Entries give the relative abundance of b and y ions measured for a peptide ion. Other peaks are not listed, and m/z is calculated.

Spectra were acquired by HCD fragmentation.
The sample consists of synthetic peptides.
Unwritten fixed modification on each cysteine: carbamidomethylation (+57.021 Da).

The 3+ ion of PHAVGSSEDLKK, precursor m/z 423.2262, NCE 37
147.113 44 y1
235.119 100 b2
275.208 39 y2
306.156 27 b3
388.292 25 y3
462.246 13 b5
503.319 26 y4
632.361 13 y5
719.393 13 y6
863.447 17 y8

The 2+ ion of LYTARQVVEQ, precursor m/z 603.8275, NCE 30
147.076 100 y1
276.119 24 y2
277.155 20 b2
367.203 4 b6^2
375.187 7 y3
378.202 4 b3
416.737 7 b7^2
465.754 1 y8^2
466.272 2 b8^2
474.256 2 y4
530.793 3 b9^2
547.285 1 y9^2
602.314 1 y5
605.341 6 b5
733.399 7 b6
758.416 5 y6
829.453 10 y7
832.468 36 b7
930.500 54 y8
931.536 95 b8
1060.579 50 b9
1093.564 6 y9

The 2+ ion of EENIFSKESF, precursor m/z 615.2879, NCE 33
166.086 52 y1
253.118 22 y2
259.092 34 b2
373.135 48 b3
382.161 4 y3
486.219 9 b4
510.256 32 y4
597.288 67 y5
633.288 2 b5
744.356 100 y6
848.415 1 b7
857.440 13 y7
971.483 13 y8
977.457 5 b8
1064.490 4 b9

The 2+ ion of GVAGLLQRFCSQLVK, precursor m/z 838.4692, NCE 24
147.113 64 y1
228.134 11 b3
246.181 50 y2
359.265 32 y3
398.240 15 b5
398.245 15 b8^2
511.324 8 b6
574.356 10 y5
639.853 9 y10^2
659.340 63 b12^2
715.882 100 b13^2
724.906 8 y12^2
760.424 29 y13^2
795.484 10 b8
881.455 10 y7
942.552 14 b9
1102.583 14 b10
1317.673 28 b12
1430.757 29 b13
1529.826 38 b14

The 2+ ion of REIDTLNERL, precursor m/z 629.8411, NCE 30
132.102 3 y1
286.151 9 b2
288.203 21 y2
399.235 6 b3
417.246 4 y3
486.243 1 b8^2
514.262 100 b4
531.289 3 y4
564.294 36 b9^2
615.310 14 b5
644.373 5 y5
728.394 19 b6
745.420 84 y6
842.437 20 b7
860.447 11 y7
971.479 25 b8
973.531 11 y8
1102.574 15 y9

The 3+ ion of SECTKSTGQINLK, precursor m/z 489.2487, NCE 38
147.113 100 y1
217.082 67 b2
260.197 39 y2
374.240 52 y3
487.324 28 y4
494.793 22 y9^2
625.332 33 y11^2
660.317 17 b12^2
672.404 31 y6
773.452 28 y7
860.484 50 y8
988.579 20 y9

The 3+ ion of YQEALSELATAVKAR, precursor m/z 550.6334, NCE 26
175.119 1 y1
237.163 1 y4^2
246.156 1 y2
272.682 1 y5^2
292.129 30 b2
323.206 3 y6^2
358.724 2 y7^2
374.251 3 y3
415.266 3 y8^2
421.172 6 b3
473.319 5 y4
479.788 3 y9^2
492.209 2 b4
523.304 19 y10^2
544.357 6 y5
579.846 16 y11^2
605.293 1 b5
615.364 26 y12^2
645.404 10 y6
679.886 100 y13^2
692.325 1 b6
716.441 11 y7
743.915 9 y14^2
821.368 2 b7
829.525 5 y8
934.452 1 b8
958.568 3 y9
1005.489 1 b9
1045.600 4 y10
1158.684 1 y11

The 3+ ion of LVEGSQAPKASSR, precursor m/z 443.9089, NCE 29
175.119 2 y1
213.160 13 b2
323.188 2 y6^2
349.183 1 y3
358.706 1 y7^2
420.220 2 y4
422.735 2 y8^2
466.251 5 y9^2
486.256 2 b5
494.762 24 y10^2
559.283 100 y11^2
608.818 22 y12^2
645.368 17 y6
716.405 6 y7
844.464 1 y8

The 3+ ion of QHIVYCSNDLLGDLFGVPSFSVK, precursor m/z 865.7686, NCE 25
147.113 4 y1
246.181 2 y2
266.125 3 b2
332.687 2 y6^2
333.213 7 y3
379.209 5 b3
401.189 1 b6^2
478.277 11 b4
480.282 2 y4
484.266 2 y9^2
501.727 1 b8^2
540.808 1 y10^2
559.240 39 b9^2
567.314 2 y5
615.782 31 b10^2
626.832 1 y12^2
641.341 7 b5
664.366 100 y6
672.324 20 b11^2
683.374 3 y13^2
700.835 7 b12^2
758.348 66 b13^2
763.435 17 y7
801.371 12 b6
814.891 20 b14^2
820.456 89 y8
854.451 3 y16^2
888.403 7 b7
888.425 7 b15^2
916.935 10 b16^2
966.470 4 b17^2
967.525 62 y9
1002.446 1 b8
1080.609 10 y10
1117.473 12 b9
1195.636 7 y11
1230.557 14 b10
1252.657 29 y12
1343.641 4 b11
1365.741 7 y13
1400.663 1 b12
1515.690 4 b13
1628.774 1 b14

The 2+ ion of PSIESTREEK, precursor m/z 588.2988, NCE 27
147.113 46 y1
185.092 73 b2
276.155 38 y2
427.219 48 b4
496.256 42 y8^2
515.246 56 b9^2
539.772 98 y9^2
749.379 100 y6
878.421 79 y7
991.505 88 y8
1078.537 84 y9

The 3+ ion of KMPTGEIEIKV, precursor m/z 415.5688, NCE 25
118.086 100 y1
244.658 3 y4^2
246.181 50 y2
260.143 11 b2
301.200 57 y5^2
322.657 10 b6^2
359.265 46 y3
394.232 4 y7^2
458.243 14 b4
488.308 92 y4
493.282 13 y9^2
515.265 25 b5
601.392 53 y5
644.307 100 b6
730.435 4 y6
757.391 13 b7
886.434 5 b8
999.518 4 b9